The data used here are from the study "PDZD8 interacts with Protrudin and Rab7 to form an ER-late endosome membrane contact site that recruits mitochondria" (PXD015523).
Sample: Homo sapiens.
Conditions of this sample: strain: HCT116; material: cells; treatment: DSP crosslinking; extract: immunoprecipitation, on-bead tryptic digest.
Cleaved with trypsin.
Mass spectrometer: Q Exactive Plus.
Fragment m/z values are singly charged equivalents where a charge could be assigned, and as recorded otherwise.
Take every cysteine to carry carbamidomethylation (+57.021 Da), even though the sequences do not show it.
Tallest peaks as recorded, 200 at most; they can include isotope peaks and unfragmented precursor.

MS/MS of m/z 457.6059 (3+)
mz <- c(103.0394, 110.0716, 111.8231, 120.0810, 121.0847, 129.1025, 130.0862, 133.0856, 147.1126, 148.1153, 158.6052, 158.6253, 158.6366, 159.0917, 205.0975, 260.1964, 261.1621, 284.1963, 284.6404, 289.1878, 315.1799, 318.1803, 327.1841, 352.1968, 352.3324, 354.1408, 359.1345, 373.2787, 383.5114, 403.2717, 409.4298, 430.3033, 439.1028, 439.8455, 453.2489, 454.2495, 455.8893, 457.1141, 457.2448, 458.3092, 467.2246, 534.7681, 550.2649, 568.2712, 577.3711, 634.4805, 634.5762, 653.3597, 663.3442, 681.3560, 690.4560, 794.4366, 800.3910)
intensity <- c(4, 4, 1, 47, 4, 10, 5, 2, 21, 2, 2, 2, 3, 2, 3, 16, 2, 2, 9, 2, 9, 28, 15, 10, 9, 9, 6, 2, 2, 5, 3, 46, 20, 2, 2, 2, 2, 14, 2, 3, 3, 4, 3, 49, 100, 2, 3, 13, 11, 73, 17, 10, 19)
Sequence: TLHTDILFGLIK (near certain, 99%)
Calculated mass: 1369.7969 Da; Error: -0.8 ppm; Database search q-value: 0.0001; Protein: Pre-mRNA-splicing factor ATP-dependent RNA helicase DHX16 (DHX16, O60231); Organism: Homo sapiens; Observed mass: 1369.796 Da; Order taken from the database: T1-H3
Marked peaks:
m/z 110.0716: imm. H
m/z 120.0810: imm. F
m/z 121.0847: imm. F 13C
m/z 129.1025: y1-H2O
m/z 130.0862: y1-NH3
m/z 147.1126: y1
m/z 148.1153: y1 13C
m/z 205.0975: FG internal
m/z 260.1964: y2
m/z 284.1963: GLI internal
m/z 284.6404: b5++
m/z 289.1878: y5++
m/z 318.1803: LFG internal
m/z 352.1968: b3
m/z 354.1408: HTD internal
m/z 373.2787: y3
m/z 430.3033: y4
m/z 453.2489: b4
m/z 467.2246: LHTD internal
m/z 550.2649: b5-H2O
m/z 568.2712: b5
m/z 577.3711: y5
m/z 653.3597: a6
m/z 663.3442: b6-H2O
m/z 681.3560: b6
m/z 690.4560: y6
m/z 794.4366: b7